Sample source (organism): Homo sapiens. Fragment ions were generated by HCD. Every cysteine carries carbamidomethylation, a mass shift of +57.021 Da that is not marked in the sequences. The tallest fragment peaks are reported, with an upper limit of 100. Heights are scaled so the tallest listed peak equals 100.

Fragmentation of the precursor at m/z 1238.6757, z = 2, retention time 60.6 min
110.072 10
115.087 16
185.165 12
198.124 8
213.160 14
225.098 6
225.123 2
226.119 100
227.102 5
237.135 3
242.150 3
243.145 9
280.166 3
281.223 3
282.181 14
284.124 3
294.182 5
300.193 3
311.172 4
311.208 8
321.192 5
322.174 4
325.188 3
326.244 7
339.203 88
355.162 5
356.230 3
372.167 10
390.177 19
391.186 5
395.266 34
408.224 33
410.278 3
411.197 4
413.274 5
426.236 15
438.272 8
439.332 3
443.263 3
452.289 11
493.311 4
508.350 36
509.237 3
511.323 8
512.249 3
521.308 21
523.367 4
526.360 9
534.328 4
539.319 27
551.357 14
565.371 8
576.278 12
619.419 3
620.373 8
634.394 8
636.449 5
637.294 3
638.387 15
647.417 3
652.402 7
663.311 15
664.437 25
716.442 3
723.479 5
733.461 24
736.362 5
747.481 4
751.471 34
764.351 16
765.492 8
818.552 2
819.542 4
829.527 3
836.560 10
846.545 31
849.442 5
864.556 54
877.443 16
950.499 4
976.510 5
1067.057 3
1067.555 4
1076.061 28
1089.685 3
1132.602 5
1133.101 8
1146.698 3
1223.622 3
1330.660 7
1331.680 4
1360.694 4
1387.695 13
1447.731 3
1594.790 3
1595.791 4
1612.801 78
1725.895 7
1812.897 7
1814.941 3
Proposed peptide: VLLPQLSLPQGPEQVLTSSVHSF
Estimated probability: 99%
Chemical formula: C113H182N28O34
Calculated monoisotopic mass: 2475.3373 Da
Backbone bonds with an ion: 14 of 22
Protein match: KN motif and ankyrin repeat domain-containing protein 4 (KANK4, Q5T7N3)
Protein positions: 472-494
Measured neutral mass: 2475.337 Da
Assigned peaks: imm. H = 110.07, a2 = 185.17, int. PQ-CO = 198.12, b2 = 213.16, int. HS = 225.10, int. PQ = 226.12, int. PE = 227.10, int. VH = 237.14, int. QL = 242.15, int. GPE = 284.12, b3 = 326.24, int. LPQ = 339.20, int. PEQ = 355.16, y3-H2O = 372.17, y3 = 390.18, int. SSVH = 411.20, int. PQLS = 426.24, int. LLPQ = 452.29, int. PQGPE = 509.24, b5-NH3 = 534.33, int. PQLSL = 539.32, b5 = 551.36, y5 = 576.28, a6 = 636.45, int. PQGPEQ = 637.29, b6-NH3 = 647.42, y6 = 663.31, b6 = 664.44, a7 = 723.48, b7-H2O = 733.46, b7 = 751.47, y7 = 764.35, a8 = 836.56, b8-H2O = 846.55, b8 = 864.56, y8 = 877.44, y9 = 976.51, y20-H2O 2+ = 1067.06, y20-NH3 2+ = 1067.56, y20 2+ = 1076.06, y21 2+ = 1132.60, y21 2+ iso1 = 1133.10, b11 = 1146.70, y12 = 1330.66, y13 = 1387.70, y15-H2O = 1594.79, y15-H2O iso1 = 1595.79, y15 = 1612.80, y16 = 1725.90, y17 = 1812.90